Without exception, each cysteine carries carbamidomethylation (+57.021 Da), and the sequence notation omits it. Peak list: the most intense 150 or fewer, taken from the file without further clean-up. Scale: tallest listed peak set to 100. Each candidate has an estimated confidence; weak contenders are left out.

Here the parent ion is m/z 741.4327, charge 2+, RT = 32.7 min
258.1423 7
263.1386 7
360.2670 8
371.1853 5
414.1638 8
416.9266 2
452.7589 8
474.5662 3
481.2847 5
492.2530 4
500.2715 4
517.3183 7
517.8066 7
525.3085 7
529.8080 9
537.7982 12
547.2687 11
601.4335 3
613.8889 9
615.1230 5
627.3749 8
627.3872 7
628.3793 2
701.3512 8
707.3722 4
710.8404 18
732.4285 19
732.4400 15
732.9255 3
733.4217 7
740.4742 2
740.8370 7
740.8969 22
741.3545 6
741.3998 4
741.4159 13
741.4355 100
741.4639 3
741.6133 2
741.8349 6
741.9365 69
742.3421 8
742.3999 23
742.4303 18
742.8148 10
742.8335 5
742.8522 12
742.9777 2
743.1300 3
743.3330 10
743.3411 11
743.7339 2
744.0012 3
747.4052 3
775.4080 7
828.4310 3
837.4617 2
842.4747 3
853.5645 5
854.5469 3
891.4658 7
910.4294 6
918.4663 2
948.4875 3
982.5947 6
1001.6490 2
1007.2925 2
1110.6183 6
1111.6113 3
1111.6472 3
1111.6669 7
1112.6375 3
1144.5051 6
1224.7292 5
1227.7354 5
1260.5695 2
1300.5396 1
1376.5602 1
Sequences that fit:
- EKLEEILPTGPKK, probability 99%
Calculated monoisotopic mass: 1480.8501 Da; Precursor error: +0.5 ppm; Matched intensity: 25%; Cleavages seen: 6 of 12; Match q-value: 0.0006; Precursor neutral mass: 1480.851 Da
Fragment assignments: 258.14: b2+, 500.27: b4+, 627.39: y6+, 732.43: parent-H2O++, 732.93: parent-H2O++ isotope, 741.44: parent++, 837.46: b7-H2O+, 853.56: y8+, 982.59: y9+, 1110.62: b10+, 1111.65: y10+, 1224.73: y11+

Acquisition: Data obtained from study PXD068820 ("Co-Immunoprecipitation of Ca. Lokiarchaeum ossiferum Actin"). The sample comes from Candidatus Lokiarchaeum ossiferum. Recorded for this sample: material: formaldehyde-crosslinked cell lysate; treatment: anti-Lokiactin antibody pull-down; extract: immunoprecipitation, on-bead digest. Digestion: trypsin. What were the spectra measured on? timsTOF HT.